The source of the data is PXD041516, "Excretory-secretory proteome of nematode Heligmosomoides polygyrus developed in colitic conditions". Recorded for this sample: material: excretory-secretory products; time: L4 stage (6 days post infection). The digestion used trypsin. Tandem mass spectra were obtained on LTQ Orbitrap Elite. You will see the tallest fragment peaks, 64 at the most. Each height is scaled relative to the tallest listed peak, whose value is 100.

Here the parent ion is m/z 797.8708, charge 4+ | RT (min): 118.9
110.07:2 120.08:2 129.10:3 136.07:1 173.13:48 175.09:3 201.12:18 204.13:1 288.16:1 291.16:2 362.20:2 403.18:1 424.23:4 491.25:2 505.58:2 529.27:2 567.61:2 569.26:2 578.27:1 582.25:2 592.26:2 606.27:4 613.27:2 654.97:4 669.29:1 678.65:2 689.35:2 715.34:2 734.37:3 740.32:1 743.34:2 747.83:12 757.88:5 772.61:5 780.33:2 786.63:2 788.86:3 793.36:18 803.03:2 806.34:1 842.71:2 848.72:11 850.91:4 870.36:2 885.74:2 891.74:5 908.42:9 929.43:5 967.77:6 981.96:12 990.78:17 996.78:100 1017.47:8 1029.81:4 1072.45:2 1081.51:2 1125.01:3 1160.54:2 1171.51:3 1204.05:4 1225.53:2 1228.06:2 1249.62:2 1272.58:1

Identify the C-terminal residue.
Lysine [K].

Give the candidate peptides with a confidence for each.
TVSDLEHSASQAFDDAHQTATELKDEASGK - high, 99%

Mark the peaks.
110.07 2 Imm-H
120.08 2 Imm-F
129.10 3 y1-H2O+
136.07 1 ?
173.13 48 a2+
175.09 3 ?
201.12 18 b2+
204.13 1 y2+
288.16 1 ?
291.16 2 ?
362.20 2 y4+
403.18 1 b4+
424.23 4 y8++
491.25 2 y5+
505.58 2 y14+++
529.27 2 y15+++
567.61 2 y16+++
569.26 2 b11-H2O++
578.27 1 b11++
582.25 2 ?
592.26 2 ?
606.27 4 y6+
613.27 2 ?
654.97 4 y18+++
669.29 1 ?
678.65 2 y19+++
689.35 2 y13++
715.34 2 ?
734.37 3 y7+
740.32 1 ?
743.34 2 ?
747.83 12 ?
757.88 5 y14++
772.61 5 y29++++
780.33 2 ?
786.63 2 ?
788.86 3 ?
793.36 18 parent-H2O++++
803.03 2 y23+++
806.34 1 ?
842.71 2 ?
848.72 11 y24+++
850.91 4 y16++
870.36 2 ?
885.74 2 ?
891.74 5 y25+++
908.42 9 y17++
929.43 5 y26+++
967.77 6 y27+++
981.96 12 y18++
990.78 17 ?
996.78 100 y28+++
1017.47 8 y19++
1029.81 4 y29+++
1072.45 2 ?
1081.51 2 y20++
1125.01 3 y21++
1160.54 2 y22++
1171.51 3 b22++
1204.05 4 y23++
1225.53 2 ?
1228.06 2 b23++
1249.62 2 y12+
1272.58 1 y24++